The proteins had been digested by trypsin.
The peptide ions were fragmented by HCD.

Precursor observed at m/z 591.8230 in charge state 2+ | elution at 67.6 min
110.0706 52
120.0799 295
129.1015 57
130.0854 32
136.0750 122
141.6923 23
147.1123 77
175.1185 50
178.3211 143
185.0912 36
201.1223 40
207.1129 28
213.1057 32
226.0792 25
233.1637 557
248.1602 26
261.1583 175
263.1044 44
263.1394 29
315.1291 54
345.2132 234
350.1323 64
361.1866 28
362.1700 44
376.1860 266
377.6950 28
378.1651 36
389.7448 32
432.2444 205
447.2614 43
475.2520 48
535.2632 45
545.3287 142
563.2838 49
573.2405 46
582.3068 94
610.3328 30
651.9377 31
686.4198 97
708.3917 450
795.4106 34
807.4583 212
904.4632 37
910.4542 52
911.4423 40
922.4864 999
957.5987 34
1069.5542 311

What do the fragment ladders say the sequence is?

At charge 2+, a precursor m/z of 591.8230 gives a neutral mass of 1181.631 Da.

y series (read from the C-terminus; start 19.018, water plus a proton):
y1 147.1123: +128.0945 = K
y2 248.1602: +101.0479 = T
y3 345.2132: +97.0530 = P
y4 432.2444: +87.0312 = S
y5 545.3287: +113.0843 = L/I
y6 708.3917: +163.0630 = Y
y7 807.4583: +99.0666 = V
y8 922.4864: +115.0281 = D
y9 1069.5542: +147.0678 = F
From the final y ion to the full peptide (MH+): 113.08 = L/I

The b-ion series, read from the N-terminus, with a start of 1.007 (one proton):
b2 261.1583: +260.1510 = a mass that would fit F + L/I
b3 376.1860: +115.0277 = D
b4 475.2520: +99.0660 = V

The peptide assignment is LFDVYLSPTK, for which the calculated mass is 1181.633 Da. Caveat: nothing in these steps tells L from I.

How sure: 99%
What each peak is:
- 120.0799: immonium F
- 129.1015: y1-H2O
- 130.0854: y1-NH3
- 136.0750: immonium Y
- 147.1123: y1
- 185.0912: int(SP)
- 201.1223: int(LS)
- 233.1637: a2
- 248.1602: y2
- 261.1583: b2
- 263.1044: int(FD)
- 263.1394: int(VY)
- 345.2132: y3
- 362.1700: int(FDV)
- 376.1860: b3
- 378.1651: int(DVY)
- 432.2444: y4
- 447.2614: a4
- 475.2520: b4
- 545.3287: y5
- 708.3917: y6
- 807.4583: y7
- 922.4864: y8
- 1069.5542: y9